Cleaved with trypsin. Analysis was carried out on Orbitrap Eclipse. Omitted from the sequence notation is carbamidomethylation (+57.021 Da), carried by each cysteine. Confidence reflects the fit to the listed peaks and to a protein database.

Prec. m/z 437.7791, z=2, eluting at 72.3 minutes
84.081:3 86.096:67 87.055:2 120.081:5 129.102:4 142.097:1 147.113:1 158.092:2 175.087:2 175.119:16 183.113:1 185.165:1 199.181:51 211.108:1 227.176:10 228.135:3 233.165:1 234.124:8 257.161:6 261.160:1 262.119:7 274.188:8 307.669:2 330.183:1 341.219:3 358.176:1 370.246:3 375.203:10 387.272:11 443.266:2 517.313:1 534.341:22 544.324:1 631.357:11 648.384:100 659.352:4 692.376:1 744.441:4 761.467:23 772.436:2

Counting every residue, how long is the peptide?
7 residues.

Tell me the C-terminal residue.
Arginine [R].

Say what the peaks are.
648.38	y5
86.10	imm L/I
199.18	a2
761.47	y6
534.34	y4
175.12	y1
387.27	y3
631.36	y5-NH3
375.20	internal-LNF
227.18	b2
234.12	internal-NF-CO
274.19	y2
262.12	internal-NF
257.16	y2-NH3
120.08	imm F
744.44	y6-NH3
370.25	y3-NH3
341.22	b3
228.14	internal-LN
87.06	imm N
158.09	y1-NH3
233.17	internal-FI-CO
517.31	y4-NH3
261.16	internal-FI

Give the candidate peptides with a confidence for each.
1. LLNFIVR (0.99)

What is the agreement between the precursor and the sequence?
With a calculated m/z of 437.7791, the error comes to 0.0 ppm.

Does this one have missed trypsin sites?
Zero.